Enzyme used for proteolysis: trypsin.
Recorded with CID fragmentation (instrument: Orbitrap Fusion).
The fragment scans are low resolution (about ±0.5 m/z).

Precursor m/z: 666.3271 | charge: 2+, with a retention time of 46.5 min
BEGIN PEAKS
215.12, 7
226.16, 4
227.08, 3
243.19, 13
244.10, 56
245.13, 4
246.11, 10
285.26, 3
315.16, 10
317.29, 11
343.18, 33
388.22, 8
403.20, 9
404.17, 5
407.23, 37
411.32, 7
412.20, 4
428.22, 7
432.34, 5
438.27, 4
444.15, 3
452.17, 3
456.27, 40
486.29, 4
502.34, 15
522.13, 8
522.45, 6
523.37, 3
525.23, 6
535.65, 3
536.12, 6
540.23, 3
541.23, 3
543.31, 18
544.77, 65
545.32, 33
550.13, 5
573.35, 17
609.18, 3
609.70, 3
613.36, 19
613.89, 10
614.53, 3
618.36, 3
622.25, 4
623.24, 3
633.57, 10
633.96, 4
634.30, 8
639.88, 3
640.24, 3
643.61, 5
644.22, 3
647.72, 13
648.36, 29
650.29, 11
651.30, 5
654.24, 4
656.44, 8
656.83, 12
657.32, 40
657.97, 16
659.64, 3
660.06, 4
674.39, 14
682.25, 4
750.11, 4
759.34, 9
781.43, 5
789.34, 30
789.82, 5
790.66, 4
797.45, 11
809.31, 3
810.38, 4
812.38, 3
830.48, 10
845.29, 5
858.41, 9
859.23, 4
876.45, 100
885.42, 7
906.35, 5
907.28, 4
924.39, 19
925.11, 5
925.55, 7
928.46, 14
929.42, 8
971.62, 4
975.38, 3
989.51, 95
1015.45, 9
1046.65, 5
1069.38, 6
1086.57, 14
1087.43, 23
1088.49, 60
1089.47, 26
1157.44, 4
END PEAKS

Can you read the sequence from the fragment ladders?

The precursor's neutral mass is 1330.640 Da, given m/z 666.3271 and charge 2+.

y series, read from the C-terminus, beginning at water plus a proton (19.018):
y2 246.11: +227.09 = possibly A + R, or K/Q + V, or L/I + N
y3 317.29: +71.18 = A
y4 388.22: +70.93 = A
y5 502.34: +114.12 = N
y6 573.35: +71.01 = A
y7 674.39: +101.04 = T
y8 789.34: +114.95 = D
y9 876.45: +87.11 = S
y10 989.51: +113.06 = L/I
y11 1088.49: +98.98 = V
The gap from the last y ion to the whole peptide (MH+) is 243.16, which corresponds to possibly D + K/Q, or E + N, or G + W, or R + S

The b-ion series, read from the N-terminus, with a start of 1.007 (one proton):
b ion 244.10: +243.09 = possibly D + K/Q, or E + N, or G + W, or R + S
b ion 343.18: +99.08 = V
b ion 456.27: +113.09 = L/I
b ion 543.31: +87.04 = S
b ion 759.34: +216.03 = possibly D + T, or E + S
b ion 830.48: +71.14 = A
b ion 1015.45: +184.97 = possibly A + N, or G + K/Q
b ion 1086.57: +71.12 = A
MH+ minus water minus the last b ion: 227.07 = possibly A + R, or K/Q + V, or L/I + N

So far the sequence reads [243.09]VLSDTANAA[227.09], with masses in place of the unread parts. Leu and Ile weigh the same, so both are written L.

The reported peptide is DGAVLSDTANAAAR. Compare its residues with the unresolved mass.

- DGA: calculated 243.086, observed 243.09
- AR: calculated 227.138, observed 227.09
Calculated mass 1330.648 Da; observed 1330.640 Da.

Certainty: 0.99
Peaks accounted for: 226.16 b3-H2O+ | 244.10 b3+ | 246.11 y2+ | 315.16 a4+ | 317.29 y3+ | 343.18 b4+ | 388.22 y4+ | 428.22 a5+ | 438.27 b5-H2O+ | 456.27 b5+ | 502.34 y5+ | 525.23 b6-H2O+ | 543.31 b6+ | 544.77 y11++ | 573.35 y6+ | 640.24 b7-H2O+ | 656.44 y7-H2O+ | 657.32 parent-H2O++ | 674.39 y7+ | 759.34 b8+ | 789.34 y8+ | 812.38 b9-H2O+ | 830.48 b9+ | 858.41 y9-H2O+ | 859.23 y9-H2O+ iso1 | 876.45 y9+ | 989.51 y10+ | 1015.45 b11+ | 1086.57 b12+ | 1088.49 y11+ | 1089.47 y11+ iso1